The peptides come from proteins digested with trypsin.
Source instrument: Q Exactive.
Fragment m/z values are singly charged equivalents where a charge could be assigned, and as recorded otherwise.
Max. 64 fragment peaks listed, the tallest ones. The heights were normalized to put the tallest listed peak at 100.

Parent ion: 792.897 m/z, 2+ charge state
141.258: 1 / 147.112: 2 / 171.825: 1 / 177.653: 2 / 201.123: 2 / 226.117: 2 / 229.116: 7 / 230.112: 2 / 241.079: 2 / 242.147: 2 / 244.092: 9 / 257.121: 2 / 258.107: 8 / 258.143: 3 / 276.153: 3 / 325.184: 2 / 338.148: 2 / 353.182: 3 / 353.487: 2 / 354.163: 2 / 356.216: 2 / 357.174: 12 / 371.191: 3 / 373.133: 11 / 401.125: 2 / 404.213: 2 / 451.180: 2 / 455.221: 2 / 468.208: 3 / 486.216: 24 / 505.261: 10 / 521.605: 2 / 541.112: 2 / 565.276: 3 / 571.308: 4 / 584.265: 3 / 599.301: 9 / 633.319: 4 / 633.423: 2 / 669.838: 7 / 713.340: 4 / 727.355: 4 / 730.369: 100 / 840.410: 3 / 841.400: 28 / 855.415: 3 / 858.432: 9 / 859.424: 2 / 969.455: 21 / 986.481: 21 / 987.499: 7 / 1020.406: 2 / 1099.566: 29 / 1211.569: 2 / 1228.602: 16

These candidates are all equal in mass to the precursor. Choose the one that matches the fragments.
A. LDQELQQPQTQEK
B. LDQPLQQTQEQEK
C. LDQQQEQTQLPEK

A, i.e. LDQELQQPQTQEK. How many b and y ions match? 16 for A, 6 for B and 5 for C.

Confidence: 99%
Fragment matches: 730.369: y6; 1099.566: y9; 841.400: y7-NH3; 486.216: b4; 986.481: y8; 969.455: y8-NH3; 1228.602: y10; 357.174: b3; 373.133: int. DQE; 505.261: y4; 244.092: int. DQ; 599.301: b5; 858.432: y7; 258.107: int. QE; 669.838: y11-H2O²⁺; 229.116: b2; 571.308: a5; 633.319: y5; 727.355: b6; 713.340: y6-NH3; 584.265: int. PQTQE; 276.153: y2; 468.208: b4-H2O; 371.191: int. QEL; 855.415: b7; 353.182: int. QEL-H2O; 840.410: y7-H2O; 258.143: y2-H2O; 404.213: y3; 257.121: int. QQ; 455.221: int. QPQT; 1211.569: y10-NH3; 242.147: int. LQ; 226.117: int. QP; 147.112: y1; 201.123: a2; 230.112: int. QT